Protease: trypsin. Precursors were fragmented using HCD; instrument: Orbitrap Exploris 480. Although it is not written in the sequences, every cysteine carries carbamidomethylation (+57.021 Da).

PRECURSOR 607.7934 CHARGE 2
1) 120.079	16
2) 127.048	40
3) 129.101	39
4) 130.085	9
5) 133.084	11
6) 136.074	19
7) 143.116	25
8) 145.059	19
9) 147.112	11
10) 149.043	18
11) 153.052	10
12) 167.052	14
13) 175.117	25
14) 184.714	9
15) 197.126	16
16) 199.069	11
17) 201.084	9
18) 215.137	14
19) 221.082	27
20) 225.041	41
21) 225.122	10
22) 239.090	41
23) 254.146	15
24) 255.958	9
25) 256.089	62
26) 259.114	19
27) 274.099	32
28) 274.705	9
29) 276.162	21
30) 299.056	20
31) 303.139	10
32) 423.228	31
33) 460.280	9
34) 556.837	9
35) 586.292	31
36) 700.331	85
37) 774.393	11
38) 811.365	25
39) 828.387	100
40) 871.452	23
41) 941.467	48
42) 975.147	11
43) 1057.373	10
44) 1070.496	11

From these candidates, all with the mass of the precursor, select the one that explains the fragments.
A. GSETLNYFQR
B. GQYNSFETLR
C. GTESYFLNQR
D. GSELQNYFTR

D, namely GSELQNYFTR.

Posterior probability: 99%
Marked peaks: y6 828.39 | y5 700.33 | b3-H2O 256.09 | y7 941.47 | b2-H2O 127.05 | b3 274.10 | y3 423.23 | y4 586.29 | y1 175.12 | y6-NH3 811.37 | y2 276.16 | b2 145.06 | immonium Y 136.07 | immonium F 120.08